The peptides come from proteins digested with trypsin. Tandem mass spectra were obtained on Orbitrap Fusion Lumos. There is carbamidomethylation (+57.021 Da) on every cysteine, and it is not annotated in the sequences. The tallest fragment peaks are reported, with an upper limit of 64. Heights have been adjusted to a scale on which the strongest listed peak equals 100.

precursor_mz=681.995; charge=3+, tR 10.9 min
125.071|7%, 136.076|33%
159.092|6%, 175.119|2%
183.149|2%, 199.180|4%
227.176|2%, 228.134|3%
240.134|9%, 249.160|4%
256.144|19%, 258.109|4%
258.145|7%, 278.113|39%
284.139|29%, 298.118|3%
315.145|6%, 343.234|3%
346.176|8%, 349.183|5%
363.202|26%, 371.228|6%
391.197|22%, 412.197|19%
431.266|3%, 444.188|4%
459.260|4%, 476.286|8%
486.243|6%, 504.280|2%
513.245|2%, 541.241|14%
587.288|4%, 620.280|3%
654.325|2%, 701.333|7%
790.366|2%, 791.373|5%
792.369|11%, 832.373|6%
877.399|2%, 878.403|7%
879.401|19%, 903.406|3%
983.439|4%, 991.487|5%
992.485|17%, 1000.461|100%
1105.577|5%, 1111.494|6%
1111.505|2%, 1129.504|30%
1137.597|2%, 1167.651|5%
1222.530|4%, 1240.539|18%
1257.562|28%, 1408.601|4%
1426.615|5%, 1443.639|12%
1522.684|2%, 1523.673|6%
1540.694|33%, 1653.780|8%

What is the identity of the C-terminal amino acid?
Residue: arginine (R).

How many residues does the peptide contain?
Residues: 18.

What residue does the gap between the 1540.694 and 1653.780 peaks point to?
For a gap of 113.086, the match is leucine or isoleucine (L/I), with residue mass 113.084.

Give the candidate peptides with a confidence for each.
1. GGYILPWQEPAMNTHSSR (prob. 99%)

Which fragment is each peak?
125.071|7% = unassigned, 136.076|33% = immonium Y
159.092|6% = immonium W, 175.119|2% = y1
183.149|2% = unassigned, 199.180|4% = int IL-CO
227.176|2% = int IL, 228.134|3% = unassigned
240.134|9% = unassigned, 249.160|4% = unassigned
256.144|19% = int PW-CO, 258.109|4% = int QE
258.145|7% = unassigned, 278.113|39% = b3
284.139|29% = int PW, 298.118|3% = unassigned
315.145|6% = int WQ, 343.234|3% = unassigned
346.176|8% = unassigned, 349.183|5% = y3
363.202|26% = a4, 371.228|6% = unassigned
391.197|22% = b4, 412.197|19% = int PWQ
431.266|3% = unassigned, 444.188|4% = int WQE
459.260|4% = unassigned, 476.286|8% = a5
486.243|6% = y4, 504.280|2% = b5
513.245|2% = unassigned, 541.241|14% = int PWQE
587.288|4% = y5, 620.280|3% = y11-H2O^2
654.325|2% = unassigned, 701.333|7% = y6
790.366|2% = unassigned, 791.373|5% = unassigned
792.369|11% = unassigned, 832.373|6% = y7
877.399|2% = unassigned, 878.403|7% = unassigned
879.401|19% = unassigned, 903.406|3% = y8
983.439|4% = y9-NH3, 991.487|5% = unassigned
992.485|17% = unassigned, 1000.461|100% = y9
1105.577|5% = unassigned, 1111.494|6% = y10-H2O
1111.505|2% = unassigned, 1129.504|30% = y10
1137.597|2% = unassigned, 1167.651|5% = unassigned
1222.530|4% = unassigned, 1240.539|18% = y11-NH3
1257.562|28% = y11, 1408.601|4% = unassigned
1426.615|5% = y12-NH3, 1443.639|12% = y12
1522.684|2% = y13-H2O, 1523.673|6% = y13-NH3
1540.694|33% = y13, 1653.780|8% = y14
Probably mixed in: GSIIISPCVVCR/2 at m/z 680.86, with 258.15 = b3, 371.23 = b4, 790.37 = y6, 877.40 = y7